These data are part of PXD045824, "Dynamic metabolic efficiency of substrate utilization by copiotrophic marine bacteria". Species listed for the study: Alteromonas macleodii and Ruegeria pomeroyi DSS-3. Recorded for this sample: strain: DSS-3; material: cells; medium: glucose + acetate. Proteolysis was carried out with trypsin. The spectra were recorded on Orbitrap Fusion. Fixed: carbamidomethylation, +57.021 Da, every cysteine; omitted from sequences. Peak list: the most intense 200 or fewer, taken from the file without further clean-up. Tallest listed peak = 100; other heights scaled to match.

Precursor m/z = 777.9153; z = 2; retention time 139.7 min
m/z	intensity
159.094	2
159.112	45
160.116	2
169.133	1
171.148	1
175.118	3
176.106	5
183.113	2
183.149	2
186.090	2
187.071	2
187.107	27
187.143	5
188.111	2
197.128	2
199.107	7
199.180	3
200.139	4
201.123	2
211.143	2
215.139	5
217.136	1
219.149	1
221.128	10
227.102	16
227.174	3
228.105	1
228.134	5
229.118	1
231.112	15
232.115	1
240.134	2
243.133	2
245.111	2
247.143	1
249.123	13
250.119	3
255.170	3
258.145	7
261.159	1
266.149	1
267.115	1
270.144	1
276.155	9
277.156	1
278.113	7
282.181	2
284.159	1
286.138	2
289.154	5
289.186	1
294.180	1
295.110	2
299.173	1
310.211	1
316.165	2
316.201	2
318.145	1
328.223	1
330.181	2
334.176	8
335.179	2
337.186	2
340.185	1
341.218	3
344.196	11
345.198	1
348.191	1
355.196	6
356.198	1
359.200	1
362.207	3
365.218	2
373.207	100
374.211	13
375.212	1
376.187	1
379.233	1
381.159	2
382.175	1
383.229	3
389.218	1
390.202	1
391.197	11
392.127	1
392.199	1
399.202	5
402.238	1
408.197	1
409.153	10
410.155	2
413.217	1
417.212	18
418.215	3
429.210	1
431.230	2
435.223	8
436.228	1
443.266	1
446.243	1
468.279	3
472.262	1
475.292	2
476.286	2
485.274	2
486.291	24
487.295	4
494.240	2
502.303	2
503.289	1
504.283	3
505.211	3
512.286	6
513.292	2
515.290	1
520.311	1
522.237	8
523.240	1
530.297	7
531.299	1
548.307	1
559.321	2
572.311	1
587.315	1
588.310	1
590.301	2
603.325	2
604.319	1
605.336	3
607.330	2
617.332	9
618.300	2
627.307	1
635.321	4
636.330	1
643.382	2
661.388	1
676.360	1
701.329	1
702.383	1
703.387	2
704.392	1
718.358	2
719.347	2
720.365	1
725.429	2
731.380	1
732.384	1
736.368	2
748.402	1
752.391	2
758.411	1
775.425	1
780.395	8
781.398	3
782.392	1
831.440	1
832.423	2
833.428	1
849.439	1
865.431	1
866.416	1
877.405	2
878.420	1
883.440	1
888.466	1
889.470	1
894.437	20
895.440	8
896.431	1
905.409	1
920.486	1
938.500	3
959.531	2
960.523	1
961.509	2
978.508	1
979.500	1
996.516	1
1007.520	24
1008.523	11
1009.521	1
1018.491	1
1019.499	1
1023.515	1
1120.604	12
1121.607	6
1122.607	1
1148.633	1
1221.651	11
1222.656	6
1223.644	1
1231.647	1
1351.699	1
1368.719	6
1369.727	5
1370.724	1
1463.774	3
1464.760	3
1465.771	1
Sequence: SVFTLLNYMLPEK
Confidence in the match: 0.99
Modified residues: none
Formula: C73H115N15O20S
Theoretical neutral mass: 1553.8164 Da
Matched intensity: 77%
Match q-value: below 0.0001
From protein: Phosphoenolpyruvate carboxykinase (ATP) (pckA, Q5LVJ2)
Order not fixed by the main ion series: S1-V2, E12-K13
Peak annotations:
ion	m/z
a2	159.112
a2 isotope	160.116
int. LP-28	183.149
b2	187.107
int. TL-28	187.143
b2 isotope	188.111
int. TL-18	197.128
int. PE-28	199.107
int. LL-28	199.180
int. LN-28	200.139
int. LP	211.143
int. TL	215.139
int. VF-28	219.149
int. FT-28	221.128
int. PE	227.102
int. LL	227.174
int. PE isotope	228.105
int. LN	228.134
int. FT-18	231.112
int. FT-18 isotope	232.115
int. VF	247.143
int. FT	249.123
int. NY-28	250.119
y2-18	258.145
int. YM-28	267.115
y2	276.155
y2 isotope	277.156
int. NY	278.113
int. YM	295.110
int. TLL-18	310.211
b3-18	316.165
int. TLL	328.223
int. VFT-18	330.181
b3	334.176
b3 isotope	335.179
int. LPE	340.185
int. LLN	341.218
int. FTL-18	344.196
int. FTL-18 isotope	345.198
int. VFT	348.191
y3-18	355.196
y3-18 isotope	356.198
int. FTL	362.207
y3	373.207
y3 isotope	374.211
y3 2nd isotope	375.212
int. LNY	391.197
int. LNY isotope	392.199
int. YML	408.197
int. NYM	409.153
int. NYM isotope	410.155
b4-18	417.212
b4-18 isotope	418.215
b4	435.223
b4 isotope	436.228
y4-18	468.279
int. FTLL	475.292
y4	486.291
y4 isotope	487.295
int. LLNY	504.283
a5	520.311
int. LNYM	522.237
int. LNYM isotope	523.240
b5-18	530.297
b5-18 isotope	531.299
b5	548.307
y5	617.332
b6-18	643.382
b6	661.388
b7-17	758.411
y6	780.395
y6 isotope	781.398
y7-17	877.405
y7	894.437
y7 isotope	895.440
b8-18	920.486
b8	938.500
y8	1007.520
y8 isotope	1008.523
y8 2nd isotope	1009.521
y9	1120.604
y9 isotope	1121.607
y9 2nd isotope	1122.607
y10	1221.651
y10 isotope	1222.656
y11-17	1351.699
y11	1368.719
y11 isotope	1369.727
y11 2nd isotope	1370.724